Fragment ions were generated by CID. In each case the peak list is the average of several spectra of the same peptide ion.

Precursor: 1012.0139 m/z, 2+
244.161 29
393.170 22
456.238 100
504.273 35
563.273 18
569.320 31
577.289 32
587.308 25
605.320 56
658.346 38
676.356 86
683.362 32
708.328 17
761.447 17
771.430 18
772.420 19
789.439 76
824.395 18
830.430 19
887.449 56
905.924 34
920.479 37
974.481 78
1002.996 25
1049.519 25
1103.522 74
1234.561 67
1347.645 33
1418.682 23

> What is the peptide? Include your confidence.
  LVYQTALMESGFNLPDPK (prob. 99%)

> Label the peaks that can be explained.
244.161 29 y2
393.170 22 int. YQT
456.238 100 y4
504.273 35 b4
563.273 18 ?
569.320 31 y5
577.289 32 ?
587.308 25 b5-H2O
605.320 56 b5
658.346 38 b6-H2O
676.356 86 b6
683.362 32 y6
708.328 17 ?
761.447 17 a7
771.430 18 b7-H2O
772.420 19 b7-NH3
789.439 76 b7
824.395 18 y15++
830.430 19 y7
887.449 56 y8
905.924 34 y16++
920.479 37 b8
974.481 78 y9
1002.996 25 precursor-H2O++
1049.519 25 b9
1103.522 74 y10
1234.561 67 y11
1347.645 33 y12
1418.682 23 y13

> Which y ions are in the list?
y2, y4, y5, y6, y7, y8, y9, y10, y11, y12, y13, y15 and y16.

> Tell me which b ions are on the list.
b4, b5, b6, b7, b8 and b9.

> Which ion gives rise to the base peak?
The ion y4 gives the peak at m/z 456.238; it corresponds to the last 4 residues (PDPK), charge 1+.